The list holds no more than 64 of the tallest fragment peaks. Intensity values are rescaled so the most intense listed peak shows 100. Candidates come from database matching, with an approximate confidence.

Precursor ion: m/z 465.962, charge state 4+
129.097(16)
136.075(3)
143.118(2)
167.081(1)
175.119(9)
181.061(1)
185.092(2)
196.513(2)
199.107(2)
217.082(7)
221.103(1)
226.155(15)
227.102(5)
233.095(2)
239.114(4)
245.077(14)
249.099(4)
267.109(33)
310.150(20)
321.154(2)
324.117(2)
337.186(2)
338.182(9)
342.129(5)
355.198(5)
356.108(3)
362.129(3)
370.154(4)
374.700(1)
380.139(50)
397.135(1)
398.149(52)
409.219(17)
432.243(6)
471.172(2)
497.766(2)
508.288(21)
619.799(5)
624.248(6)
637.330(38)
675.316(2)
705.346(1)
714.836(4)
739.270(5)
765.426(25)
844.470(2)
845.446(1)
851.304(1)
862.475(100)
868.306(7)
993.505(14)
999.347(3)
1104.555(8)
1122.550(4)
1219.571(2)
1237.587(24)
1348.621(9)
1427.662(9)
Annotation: y7+ 862.475, b3+ 398.149, b3-H2O+ 380.139, y5+ 637.330, b2+ 267.109, y6+ 765.426, y10+ 1237.587, y4+ 508.288, y3+ 409.219, int PK 226.155, y8+ 993.505, int ED 245.077, y1+ 175.119, y11-H2O+ 1348.621, y2+ 338.182, y9-H2O+ 1104.555, b7+ 868.306, int ED-CO 217.082, b5+ 624.248, b6+ 739.270, int PE 227.102, int PKE 355.198, int PED 342.129, b2-H2O+ 249.099, a3+ 370.154, y9+ 1122.550, a2+ 239.114, b8+ 999.347, immonium Y 136.075, y2-NH3+ 321.154, int PE-CO 199.107, y10-H2O+ 1219.571, int PED-H2O 324.117, int PKE-H2O 337.186, int PEDE 471.172, y7-H2O+ 844.470, y6-NH3++ 374.700, y7-NH3+ 845.446
First choice: HEMPEDEMPKEVAYR
How sure: firm, 99%
Formula: C79H121N21O27S2
Monoisotopic mass: 1859.8182 Da
Explained intensity: 86%
Cleavages seen: 12 of 14
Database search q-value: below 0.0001
Precursor neutral mass: 1859.819 Da

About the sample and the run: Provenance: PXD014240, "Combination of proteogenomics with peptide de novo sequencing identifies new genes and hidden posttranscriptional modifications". Species of origin: Sordaria macrospora. Sample details: strain: R19027 (wild type); genotype: wild type; genome: PRJNA391581; material: mycelium; time: 7 days; medium: BMM liquid medium; method: trypsin digestion, pH 8. Proteolytic enzyme: trypsin.